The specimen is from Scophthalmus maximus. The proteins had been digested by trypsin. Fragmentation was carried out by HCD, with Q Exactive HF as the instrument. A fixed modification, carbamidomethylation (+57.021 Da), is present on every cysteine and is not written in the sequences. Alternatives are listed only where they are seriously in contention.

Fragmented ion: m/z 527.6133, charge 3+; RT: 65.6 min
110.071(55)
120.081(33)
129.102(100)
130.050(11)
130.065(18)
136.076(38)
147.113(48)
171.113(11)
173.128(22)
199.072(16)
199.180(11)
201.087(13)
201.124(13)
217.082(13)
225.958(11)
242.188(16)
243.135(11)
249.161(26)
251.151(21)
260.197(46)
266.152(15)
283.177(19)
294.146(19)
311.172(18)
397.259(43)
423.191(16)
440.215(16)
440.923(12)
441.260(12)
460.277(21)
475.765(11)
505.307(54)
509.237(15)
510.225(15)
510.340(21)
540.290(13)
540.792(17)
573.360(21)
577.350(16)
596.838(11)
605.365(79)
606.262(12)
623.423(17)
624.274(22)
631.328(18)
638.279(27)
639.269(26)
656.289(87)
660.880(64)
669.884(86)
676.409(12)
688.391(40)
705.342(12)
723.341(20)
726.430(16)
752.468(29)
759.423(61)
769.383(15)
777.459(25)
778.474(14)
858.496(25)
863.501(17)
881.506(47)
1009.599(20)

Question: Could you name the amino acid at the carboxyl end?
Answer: K, that is, lysine.

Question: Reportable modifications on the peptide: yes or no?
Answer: Yes, record oxidation on M2.

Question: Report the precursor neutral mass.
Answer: The neutral mass is 1579.818 Da, from (m/z − 1.00728) × 3.

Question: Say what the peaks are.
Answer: 147.113 y1 | 260.197 y2 | 460.277 y4 | 573.360 y5 | 688.391 y6 | 759.423 y7 | 858.496 y8 | 624.274 b5 | 723.341 b6 | 129.102 y1-H2O | 242.188 y2-H2O | 606.262 b5-H2O | 120.081 imm(F)

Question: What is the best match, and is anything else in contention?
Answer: FM(ox)ESLVVADIAELK, confident, 99%

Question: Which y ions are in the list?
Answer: y1, y2, y4, y5, y6, y7 and y8.

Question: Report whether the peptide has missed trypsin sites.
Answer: None present.

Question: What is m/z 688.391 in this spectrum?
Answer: The peak at m/z 688.391 is y6: the last 6 residues (DIAELK), charge 1+.

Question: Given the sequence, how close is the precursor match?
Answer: Compared with the calculated m/z (527.6129), the error amounts to +0.8 ppm.